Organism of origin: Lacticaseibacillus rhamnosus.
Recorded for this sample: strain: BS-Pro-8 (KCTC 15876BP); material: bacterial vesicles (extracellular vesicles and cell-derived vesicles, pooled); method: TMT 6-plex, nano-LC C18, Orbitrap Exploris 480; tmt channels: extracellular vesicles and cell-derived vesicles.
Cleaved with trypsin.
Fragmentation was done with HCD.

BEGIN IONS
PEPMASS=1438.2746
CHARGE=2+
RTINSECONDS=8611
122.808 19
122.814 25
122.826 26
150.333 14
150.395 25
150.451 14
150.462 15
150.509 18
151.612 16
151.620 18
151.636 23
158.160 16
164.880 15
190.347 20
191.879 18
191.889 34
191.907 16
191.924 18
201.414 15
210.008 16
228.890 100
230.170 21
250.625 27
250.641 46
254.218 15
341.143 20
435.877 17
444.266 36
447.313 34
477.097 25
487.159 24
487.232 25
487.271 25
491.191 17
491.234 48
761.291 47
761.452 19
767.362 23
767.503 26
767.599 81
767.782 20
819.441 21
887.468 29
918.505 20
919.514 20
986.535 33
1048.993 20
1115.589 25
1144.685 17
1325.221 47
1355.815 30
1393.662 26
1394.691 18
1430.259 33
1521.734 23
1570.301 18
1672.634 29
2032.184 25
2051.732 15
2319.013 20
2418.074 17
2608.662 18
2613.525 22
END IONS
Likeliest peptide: [+229.1629]-VDNESLVEYDQPLLIVQEDK[+229.1629]A
ID confidence: 0.99
Matched intensity: 19%
Peak labels: 230.170 = intact tag; 444.266 = b2; 447.313 = y2; 819.441 = y5; 887.468 = b6; 918.505 = y6; 919.514 = y6+i; 986.535 = b7; 1115.589 = b8; 1144.685 = y8; 1393.662 = b10; 1521.734 = b11